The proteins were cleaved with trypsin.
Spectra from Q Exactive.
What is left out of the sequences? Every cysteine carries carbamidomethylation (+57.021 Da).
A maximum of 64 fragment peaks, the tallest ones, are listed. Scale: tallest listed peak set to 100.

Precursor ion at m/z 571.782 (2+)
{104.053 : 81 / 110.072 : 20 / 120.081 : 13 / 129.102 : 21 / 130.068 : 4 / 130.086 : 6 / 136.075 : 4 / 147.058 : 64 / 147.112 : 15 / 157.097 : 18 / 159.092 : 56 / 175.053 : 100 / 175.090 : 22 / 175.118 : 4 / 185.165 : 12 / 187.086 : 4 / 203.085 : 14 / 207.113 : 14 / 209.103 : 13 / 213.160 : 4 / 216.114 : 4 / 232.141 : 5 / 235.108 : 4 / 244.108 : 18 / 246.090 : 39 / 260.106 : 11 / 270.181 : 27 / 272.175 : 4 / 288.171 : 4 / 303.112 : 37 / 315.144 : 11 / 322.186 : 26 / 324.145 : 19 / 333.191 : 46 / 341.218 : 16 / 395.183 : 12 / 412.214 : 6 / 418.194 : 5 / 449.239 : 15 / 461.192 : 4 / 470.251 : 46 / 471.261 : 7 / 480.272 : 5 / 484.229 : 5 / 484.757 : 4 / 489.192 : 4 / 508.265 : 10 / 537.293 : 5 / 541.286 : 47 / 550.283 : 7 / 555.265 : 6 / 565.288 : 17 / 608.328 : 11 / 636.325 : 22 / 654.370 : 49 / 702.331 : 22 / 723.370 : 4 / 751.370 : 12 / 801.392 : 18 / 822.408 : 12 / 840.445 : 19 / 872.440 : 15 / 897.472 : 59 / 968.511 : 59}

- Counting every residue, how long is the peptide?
  9 amino acid residues.

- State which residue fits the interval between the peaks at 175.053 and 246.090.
  The residue matching the gap of 71.037 is alanine (A), residue mass 71.037.

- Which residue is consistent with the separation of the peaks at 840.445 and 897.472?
  The match is glycine (G): gap 57.027, residue mass 57.021.

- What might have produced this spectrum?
  (carb)-MAGWLAHWK (prob. 90%)

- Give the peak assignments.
  147.112 is y1 +K; 333.191 is y2 +W; 470.251 is y3 +H; 541.286 is y4 +A; 654.370 is y5 +L; 840.445 is y6 +W; 897.472 is y7 +G; 449.239 is y7++; 968.511 is y8 +A; 484.757 is y8++; 175.053 is b1 +(carb)-M; 246.090 is b2 +A; 303.112 is b3 +G; 489.192 is b4 +W; 129.102 is y1-H2O; 130.086 is y1-NH3; 412.214 is y6-NH3++; 147.058 is a1; 461.192 is a4; 209.103 is int AH; 216.114 is int GW-CO; 244.108 is int GW; 315.144 is int AGW; 322.186 is int LAH; 324.145 is int HW; 395.183 is int AHW; 508.265 is int WLAH; 104.053 is M immonium; 110.072 is H immonium; 159.092 is W immonium

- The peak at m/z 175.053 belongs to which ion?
  The ion b1 accounts for m/z 175.053: the first residue (M), charge 1+.

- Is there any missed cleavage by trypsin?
  Missed cleavages: none.

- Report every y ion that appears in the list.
  y1, y2, y3, y4, y5, y6, y7 and y8.